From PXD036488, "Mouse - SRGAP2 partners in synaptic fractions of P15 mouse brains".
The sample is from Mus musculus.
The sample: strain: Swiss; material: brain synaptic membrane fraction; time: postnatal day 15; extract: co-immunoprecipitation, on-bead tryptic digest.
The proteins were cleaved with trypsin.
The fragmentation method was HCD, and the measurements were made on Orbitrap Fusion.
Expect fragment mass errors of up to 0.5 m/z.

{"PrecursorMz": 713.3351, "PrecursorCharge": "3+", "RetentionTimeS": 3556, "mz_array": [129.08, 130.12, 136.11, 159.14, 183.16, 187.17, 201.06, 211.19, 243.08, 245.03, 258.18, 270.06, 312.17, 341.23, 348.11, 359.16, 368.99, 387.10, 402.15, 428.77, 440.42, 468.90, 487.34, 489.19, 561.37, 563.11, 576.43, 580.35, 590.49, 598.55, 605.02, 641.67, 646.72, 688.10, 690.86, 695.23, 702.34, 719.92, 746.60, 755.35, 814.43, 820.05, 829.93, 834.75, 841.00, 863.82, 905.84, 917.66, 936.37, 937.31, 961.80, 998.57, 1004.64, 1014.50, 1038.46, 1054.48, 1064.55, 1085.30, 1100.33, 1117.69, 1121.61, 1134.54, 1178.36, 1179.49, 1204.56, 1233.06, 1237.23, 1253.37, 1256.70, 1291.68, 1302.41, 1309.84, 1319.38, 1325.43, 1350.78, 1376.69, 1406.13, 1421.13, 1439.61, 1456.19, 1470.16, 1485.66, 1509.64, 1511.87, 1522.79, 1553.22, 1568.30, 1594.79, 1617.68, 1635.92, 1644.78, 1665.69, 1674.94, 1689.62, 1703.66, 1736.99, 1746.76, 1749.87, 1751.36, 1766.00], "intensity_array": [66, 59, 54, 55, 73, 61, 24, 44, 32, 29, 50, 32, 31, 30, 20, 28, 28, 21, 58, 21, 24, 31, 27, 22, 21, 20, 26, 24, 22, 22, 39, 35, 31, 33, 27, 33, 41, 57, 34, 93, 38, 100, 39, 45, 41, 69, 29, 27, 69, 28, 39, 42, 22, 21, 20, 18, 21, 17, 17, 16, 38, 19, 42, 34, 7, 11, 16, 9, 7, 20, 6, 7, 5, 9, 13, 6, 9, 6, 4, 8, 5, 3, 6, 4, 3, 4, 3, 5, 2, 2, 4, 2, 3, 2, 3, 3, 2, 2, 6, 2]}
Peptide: AADELEAFLGGGAPGSRHPGGGD
Est. probability: 0.99
Elemental formula: C90H136N28O33 | Monoisotopic mass: 2136.9825 Da | Cleavages seen: 14 of 22 | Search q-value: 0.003 | Species: Mus musculus | Neutral mass: 2136.983 Da | Termini: one end was not made by the enzyme | Residues the ladder does not order: G12-A13, P14-S16, R17-H18, G20-D23
Matched peaks: 402.15 -> y5 | 695.23 -> y7 +RH | 348.11 -> y7^2 | 936.37 -> y10 +PGS | 468.90 -> y10^2 | 1064.55 -> y12 +GA | 1121.61 -> y13 +G | 561.37 -> y13^2 | 1178.36 -> y14 +G | 1291.68 -> y15 +L | 646.72 -> y15^2 | 719.92 -> y16^2 +F | 1509.64 -> y17 +A | 755.35 -> y17^2 | 820.05 -> y18^2 +E | 998.57 -> y21^2 +DEL | 258.18 -> b3 +AAD | 387.10 -> b4 +E | 1736.99 -> b18 | 917.66 -> b19^2 +P | 359.16 -> a4 | 937.31 -> y10 iso1 | 1179.49 -> y14 iso1